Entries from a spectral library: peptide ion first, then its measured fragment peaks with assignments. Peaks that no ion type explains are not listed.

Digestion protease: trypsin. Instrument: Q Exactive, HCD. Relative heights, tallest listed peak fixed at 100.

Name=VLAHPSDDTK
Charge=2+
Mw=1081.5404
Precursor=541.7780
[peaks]
84.08   56 imm K-NH3
86.10   23 imm L/I
110.07   64 imm H
129.10   78 y1-H2O
130.09   17 y1-NH3
147.11   31 y1
181.11   22 internal AH-CO
185.16   42 a2
209.10   31 internal AH
213.16   28 b2
230.15   11 y2-H2O
248.16   100 y2
322.18   5 internal LAH
363.18   4 y3
393.26   28 a4
400.18   19 y7²⁺
415.15   14 internal PSDD
421.25   34 b4
435.70   15 y8²⁺
492.24   16 y9²⁺
644.29   6 y6-H2O
662.30   84 y6
720.37   5 b7
781.34   5 y7-H2O
835.39   30 b8
870.39   14 y8
Chance of being right: 0.99